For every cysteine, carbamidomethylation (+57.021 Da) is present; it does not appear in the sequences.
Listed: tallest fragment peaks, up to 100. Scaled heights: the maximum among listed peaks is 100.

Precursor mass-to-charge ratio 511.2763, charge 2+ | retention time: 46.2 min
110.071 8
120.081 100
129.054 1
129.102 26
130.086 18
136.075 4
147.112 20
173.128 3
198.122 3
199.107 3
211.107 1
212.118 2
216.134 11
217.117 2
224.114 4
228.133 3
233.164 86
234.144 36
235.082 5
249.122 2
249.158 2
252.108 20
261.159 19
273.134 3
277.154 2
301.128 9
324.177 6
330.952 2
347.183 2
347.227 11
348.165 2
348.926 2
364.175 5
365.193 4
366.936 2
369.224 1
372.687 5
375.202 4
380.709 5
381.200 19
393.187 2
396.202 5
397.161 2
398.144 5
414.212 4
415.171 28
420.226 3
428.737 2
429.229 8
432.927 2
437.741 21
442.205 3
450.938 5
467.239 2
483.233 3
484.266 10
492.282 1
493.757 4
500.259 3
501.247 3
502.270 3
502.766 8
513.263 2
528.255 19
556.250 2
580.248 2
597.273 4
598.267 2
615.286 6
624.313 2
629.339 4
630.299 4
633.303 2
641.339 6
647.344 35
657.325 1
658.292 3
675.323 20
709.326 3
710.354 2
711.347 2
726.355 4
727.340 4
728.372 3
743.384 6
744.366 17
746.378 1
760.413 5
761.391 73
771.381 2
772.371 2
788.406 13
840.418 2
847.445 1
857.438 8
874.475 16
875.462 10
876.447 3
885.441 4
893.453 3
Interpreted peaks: 120.08: immonium F | 233.16: a2 | 761.39: y6 | 234.14: y2 | 647.34: y5 | 415.17: internal NHY | 129.10: y1-18 | 437.74: y7^2 | 147.11: y1 | 675.32: b5 | 252.11: internal NH | 528.26: internal LNHY | 261.16: b2 | 381.20: y6^2 | 130.09: y1-17 | 744.37: y6-17 | 874.48: y7 | 788.41: b6 | 216.13: y2-18 | 347.23: y3 | 301.13: internal HY | 429.23: y7-17^2 | 502.77: p-17^2 | 110.07: immonium H | 743.38: y6-18 | 324.18: y5^2 | 372.69: y6-17^2 | 760.41: a6 | 365.19: internal LNH | 136.08: immonium Y | 414.21: internal HYL | 224.11: internal NH-28 | 629.34: y5-18 | 375.20: b3 | 502.27: p-18^2 | 273.13: internal HY-28 | 658.29: b5-17 | 228.13: internal LN | 501.25: internal HYLS | 771.38: b6-17 | 217.12: y2-17 | 277.15: internal YL | 249.16: internal YL-28 | 428.74: y7-18^2 | 492.28: y4-18
Match: FLNHYLSK, 98%
Mods: none; Formula: C49H72N12O12; Calculated mass: 1020.5393 Da; Mass error: -1.2 ppm; Explained intensity: 80%; Taxon: Homo sapiens

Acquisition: Source organism: Homo sapiens. Peptide fragmentation: HCD.